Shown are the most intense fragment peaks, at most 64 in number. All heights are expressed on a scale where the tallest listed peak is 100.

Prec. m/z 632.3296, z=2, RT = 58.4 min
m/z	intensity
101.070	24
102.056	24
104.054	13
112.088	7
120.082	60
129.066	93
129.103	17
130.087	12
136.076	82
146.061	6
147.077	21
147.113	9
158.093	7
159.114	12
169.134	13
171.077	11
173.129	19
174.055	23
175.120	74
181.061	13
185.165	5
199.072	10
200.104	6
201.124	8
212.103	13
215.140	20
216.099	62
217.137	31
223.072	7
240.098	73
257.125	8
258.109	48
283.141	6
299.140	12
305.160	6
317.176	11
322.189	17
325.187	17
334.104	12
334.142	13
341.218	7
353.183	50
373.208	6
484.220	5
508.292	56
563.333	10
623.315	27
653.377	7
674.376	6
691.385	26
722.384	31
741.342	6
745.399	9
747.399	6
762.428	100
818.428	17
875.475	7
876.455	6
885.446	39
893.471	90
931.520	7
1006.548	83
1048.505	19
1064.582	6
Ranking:
- EQLMAQQLFR [very strong, 99%]
Modified residues: none | Chemical formula: C55H90N16O16S | Calculated mass: 1262.6441 Da | Backbone bonds with an ion: 7 of 9 | Protein match: Cyclohex-1-ene-1-carbonyl-CoA dehydrogenase (HMPREF9195_00088, A0AA87THK4) | Location: 8-17
Identified fragments: y1 175.120, y2 322.189, y4 563.333, y5 691.385, y6 762.428, y7 893.471, y8 1006.548, b2 258.109, y1-NH3 158.093, y2-NH3 305.160, y6-NH3 745.399, y6-NH3²⁺ 373.208, b2-H2O 240.098, b3-H2O 353.183, b4-H2O 484.220, a1 102.056, internal-AQ 200.104, internal-QQ 257.125, immonium Q 101.070, immonium M 104.054, immonium R-NH3 112.088, immonium F 120.082

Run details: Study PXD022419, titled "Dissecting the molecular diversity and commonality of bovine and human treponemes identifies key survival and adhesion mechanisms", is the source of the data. Conditions of this sample: organism: Treponema sp. T19; material: cell pellet. Proteins were proteolysed with trypsin. Recorded on Q Exactive.